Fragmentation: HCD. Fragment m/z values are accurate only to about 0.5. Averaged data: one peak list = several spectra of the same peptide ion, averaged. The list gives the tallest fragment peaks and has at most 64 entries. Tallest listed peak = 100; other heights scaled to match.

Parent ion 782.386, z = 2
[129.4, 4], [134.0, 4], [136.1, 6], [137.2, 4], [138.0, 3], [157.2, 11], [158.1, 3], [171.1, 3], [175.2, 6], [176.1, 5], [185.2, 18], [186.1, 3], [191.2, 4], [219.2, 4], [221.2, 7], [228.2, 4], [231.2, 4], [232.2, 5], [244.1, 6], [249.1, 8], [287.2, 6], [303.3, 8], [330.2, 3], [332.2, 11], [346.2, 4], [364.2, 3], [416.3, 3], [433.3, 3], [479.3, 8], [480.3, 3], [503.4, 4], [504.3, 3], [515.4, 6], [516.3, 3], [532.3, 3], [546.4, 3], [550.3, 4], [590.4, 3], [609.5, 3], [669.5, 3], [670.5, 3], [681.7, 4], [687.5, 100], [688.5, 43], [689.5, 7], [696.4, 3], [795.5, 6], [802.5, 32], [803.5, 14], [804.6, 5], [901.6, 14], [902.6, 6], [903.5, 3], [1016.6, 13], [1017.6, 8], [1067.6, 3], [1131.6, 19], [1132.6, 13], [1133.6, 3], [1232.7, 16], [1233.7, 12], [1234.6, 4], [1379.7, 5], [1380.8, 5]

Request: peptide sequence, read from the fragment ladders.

Given a precursor m/z of 782.386 and a charge of 2+, the neutral mass equals 1562.757 Da.

y series read C-terminus first; origin at water plus a proton (19.018):
y1 175.2: +156.2 = R
y2 232.2: +57.0 = G
y3 303.3: +71.1 = A
y4 416.3: +113.0 = L/I
y5 503.4: +87.1 = S
y6 590.4: +87.0 = S
y7 687.5: +97.1 = P
y8 802.5: +115.0 = D
y9 901.6: +99.1 = V
y10 1016.6: +115.0 = D
y11 1131.6: +115.0 = D
y12 1232.7: +101.1 = T
y13 1379.7: +147.0 = F
Step from the last y ion to MH+: 184.1 = a gap (could be A + L/I, or P + S, in either order)

b series, N-terminal residue first, counted from a proton (1.007):
b2 185.2: +184.2 = a gap (could be A + L/I, or P + S, in either order)
b3 332.2: +147.0 = F
b4 433.3: +101.1 = T

These singly charged ions give only part of the sequence: (184.2 Da)FTDDVDPSSLAGR. L = Leu or Ile.

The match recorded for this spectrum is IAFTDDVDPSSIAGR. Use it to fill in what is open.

Gap 184.2 -> IA (184.121)
Total: 1562.758 Da calculated, 1562.757 Da from the precursor.

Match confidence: very strong
Interpreted peaks: 157.2 y1-H2O or a2 | 175.2 y1 | 185.2 b2 | 232.2 y2 | 303.3 y3 | 332.2 b3 | 416.3 y4 | 433.3 b4 | 503.4 y5 | 590.4 y6 | 669.5 y7-H2O | 687.5 y7 | 688.5 y7 M+1 | 802.5 y8 | 803.5 y8 M+1 | 901.6 y9 | 902.6 y9 M+1 | 1016.6 y10 | 1017.6 y10 M+1 | 1131.6 y11 | 1132.6 y11 M+1 | 1232.7 y12 | 1233.7 y12 M+1 | 1379.7 y13 | 1380.8 y13 M+1